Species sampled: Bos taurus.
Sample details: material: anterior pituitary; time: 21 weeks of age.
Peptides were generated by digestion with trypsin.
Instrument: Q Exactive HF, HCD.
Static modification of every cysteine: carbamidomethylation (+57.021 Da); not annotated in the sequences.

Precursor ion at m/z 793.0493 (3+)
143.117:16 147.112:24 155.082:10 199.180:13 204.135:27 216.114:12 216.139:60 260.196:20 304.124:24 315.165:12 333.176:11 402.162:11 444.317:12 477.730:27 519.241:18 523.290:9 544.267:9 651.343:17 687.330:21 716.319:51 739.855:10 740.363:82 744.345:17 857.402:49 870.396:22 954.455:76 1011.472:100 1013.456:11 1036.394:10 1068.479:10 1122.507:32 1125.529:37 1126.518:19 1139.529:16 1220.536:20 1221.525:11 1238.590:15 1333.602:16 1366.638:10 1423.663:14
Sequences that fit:
* GDTGAKGEPGPTGIQGPP[Oxidation]GPAGEEGK (good, 90%)
Formula: C99H157N29O39 | Theoretical neutral mass: 2376.1193 Da | Precursor error: +2.8 ppm | Share of listed intensity explained: 63% | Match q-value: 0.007 | Observed mass: 2376.126 Da | Stretches of unproven order: G1-A5, K6-E8, P9-G10, P11-T12, P20-A21, G22-E23
Assigned peaks:
147.112	y1
204.135	y2
333.176	y3
519.241	y5
687.330	y7
744.345	y8
857.402	y9
954.455	y10
477.730	y10(2+)
1011.472	y11
1139.529	y12
402.162	b5
716.319	b8
870.396	b10
1068.479	b12
1125.529	b13
1238.590	b14
1366.638	b15
1423.663	b16
315.165	y3-H2O
1122.507	y12-NH3
155.082	int(PG)
523.290	int(PGPTGI)